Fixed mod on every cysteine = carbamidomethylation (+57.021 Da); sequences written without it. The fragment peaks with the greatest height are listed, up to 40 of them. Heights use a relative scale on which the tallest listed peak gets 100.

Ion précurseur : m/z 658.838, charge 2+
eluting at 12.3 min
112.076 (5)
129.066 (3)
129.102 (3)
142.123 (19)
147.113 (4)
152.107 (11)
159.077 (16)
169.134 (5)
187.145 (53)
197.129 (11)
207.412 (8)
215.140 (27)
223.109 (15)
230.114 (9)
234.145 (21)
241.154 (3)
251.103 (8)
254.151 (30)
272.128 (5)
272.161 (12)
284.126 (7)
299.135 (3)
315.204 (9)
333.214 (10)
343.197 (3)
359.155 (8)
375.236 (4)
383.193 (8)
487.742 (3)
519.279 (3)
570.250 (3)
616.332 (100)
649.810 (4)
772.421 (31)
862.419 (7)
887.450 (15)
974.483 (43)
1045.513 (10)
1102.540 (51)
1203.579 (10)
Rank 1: LTGASDK[Formyl]PGEVSK
P(correct): 90%
Could also be: nothing close
Mods: formylation on K7
Theoretical neutral mass: 1315.6620 Da
Intensity explained: 83%
Residues the ladder does not order: G9-E10
What each peak is:
147.113 y1
234.145 y2
333.214 y3
519.279 y5
616.332 y6
772.421 y7
887.450 y8
974.483 y9
487.742 y9(2+)
1045.513 y10
1102.540 y11
1203.579 y12
215.140 b2
272.161 b3
343.197 b4
129.102 y1-H2O
315.204 y3-H2O
197.129 b2-H2O
254.151 b3-H2O
187.145 a2
129.066 internal GA
159.077 internal TG
230.114 internal TGA
284.126 internal PGE
359.155 internal SDK[Formyl]
383.193 internal PGEV

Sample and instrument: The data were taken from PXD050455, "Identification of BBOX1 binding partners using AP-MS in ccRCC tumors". Sample species: Homo sapiens. The sample: material: cell-derived xenograft tumor; extract: HA-agarose immunoprecipitate, tryptic digest. The protease used was trypsin. Spectra were acquired by HCD fragmentation; the instrument was Q Exactive HF.